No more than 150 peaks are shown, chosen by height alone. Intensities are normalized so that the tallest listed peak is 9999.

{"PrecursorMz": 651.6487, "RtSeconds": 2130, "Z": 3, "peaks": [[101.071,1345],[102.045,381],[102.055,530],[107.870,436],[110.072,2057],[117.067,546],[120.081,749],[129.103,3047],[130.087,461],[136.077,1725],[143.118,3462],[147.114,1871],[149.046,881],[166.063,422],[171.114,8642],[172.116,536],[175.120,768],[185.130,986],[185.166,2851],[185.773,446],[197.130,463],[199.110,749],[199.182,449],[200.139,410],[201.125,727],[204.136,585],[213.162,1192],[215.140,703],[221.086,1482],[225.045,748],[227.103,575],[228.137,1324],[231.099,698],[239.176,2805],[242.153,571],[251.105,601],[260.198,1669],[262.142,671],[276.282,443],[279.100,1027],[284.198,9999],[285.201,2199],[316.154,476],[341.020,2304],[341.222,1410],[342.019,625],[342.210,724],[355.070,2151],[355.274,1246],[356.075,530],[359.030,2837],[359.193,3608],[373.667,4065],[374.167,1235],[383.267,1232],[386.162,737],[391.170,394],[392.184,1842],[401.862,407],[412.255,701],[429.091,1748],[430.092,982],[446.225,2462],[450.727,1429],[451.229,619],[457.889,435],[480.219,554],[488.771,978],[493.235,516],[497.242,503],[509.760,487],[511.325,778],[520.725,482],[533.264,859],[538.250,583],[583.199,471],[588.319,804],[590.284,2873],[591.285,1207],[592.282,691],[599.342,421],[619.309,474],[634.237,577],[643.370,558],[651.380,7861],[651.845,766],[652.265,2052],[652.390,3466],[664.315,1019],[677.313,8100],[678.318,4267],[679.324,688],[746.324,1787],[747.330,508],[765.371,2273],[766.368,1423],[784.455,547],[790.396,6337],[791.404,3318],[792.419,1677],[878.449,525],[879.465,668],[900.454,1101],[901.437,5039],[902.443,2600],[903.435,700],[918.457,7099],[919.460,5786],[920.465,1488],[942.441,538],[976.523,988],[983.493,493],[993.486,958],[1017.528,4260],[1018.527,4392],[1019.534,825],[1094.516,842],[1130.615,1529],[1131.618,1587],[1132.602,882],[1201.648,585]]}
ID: HEHLNDITN[Deamidated]LTNNFGGR
Conf.: probable
PTMs: deamidation on N9
Matched intensity: 11%
Bond coverage: 8 of 16
Precursor neutral mass: 1951.924 Da
Order taken from the database: H1-N5, N12-G16
Explained peaks: 175.120 -> y1, 664.315 -> y6, 765.371 -> y7, 878.449 -> y8, 993.486 -> y9, 497.242 -> y9 2+, 1094.516 -> y10, 316.154 -> b5 2+, 746.324 -> b6, 373.667 -> b6 2+, 538.250 -> b9 2+, 386.162 -> b3-H2O, 942.441 -> b8-H2O, 102.055 -> imm E, 110.072 -> imm H, 120.081 -> imm F, 374.167 -> b6 2+ 13C, 747.330 -> b6 13C, 766.368 -> y7 13C

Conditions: The material is from Saccharomyces cerevisiae. Conditions of this sample: material: mitochondria; genotype: fmp40 deletion; method: Orbitrap Exploris 480, DDA positive mode. Digestion: trypsin. MS2 fragmentation method: HCD.